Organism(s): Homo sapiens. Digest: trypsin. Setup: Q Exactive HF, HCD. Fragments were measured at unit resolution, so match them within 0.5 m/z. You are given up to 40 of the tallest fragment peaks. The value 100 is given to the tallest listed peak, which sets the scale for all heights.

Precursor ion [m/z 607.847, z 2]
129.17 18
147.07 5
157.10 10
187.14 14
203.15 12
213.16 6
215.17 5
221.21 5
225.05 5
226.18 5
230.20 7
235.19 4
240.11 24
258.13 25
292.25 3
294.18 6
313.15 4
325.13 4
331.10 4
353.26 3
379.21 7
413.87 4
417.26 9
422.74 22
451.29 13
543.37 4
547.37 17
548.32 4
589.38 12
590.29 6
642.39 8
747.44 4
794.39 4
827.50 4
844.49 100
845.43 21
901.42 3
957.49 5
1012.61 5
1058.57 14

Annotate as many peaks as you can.
129.17 [a2], 157.10 [b2], 203.15 [y2], 230.20 [a3], 240.11 [b3-H2O], 258.13 [b3], 313.15 [y3-H2O], 331.10 [y3], 353.26 [b4-H2O], 413.87 [y7-H2O(2+)], 422.74 [y7(2+)], 451.29 [b5-NH3], 747.44 [y6], 827.50 [y7-NH3], 844.49 [y7], 845.43 [y7 M+1], 957.49 [y8], 1012.61 [b9], 1058.57 [y9]

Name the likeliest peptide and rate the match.
  GVTIPYRPKPS, probability 99%

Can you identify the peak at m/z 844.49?
That peak, m/z 844.49, is y7: the last 7 residues (PYRPKPS), charge 1+.

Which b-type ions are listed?
b2, b3 and b9.

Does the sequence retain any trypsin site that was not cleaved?
None.

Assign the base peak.
m/z 844.49 is labelled y7, which refers to the last 7 residues (PYRPKPS), charge 1+.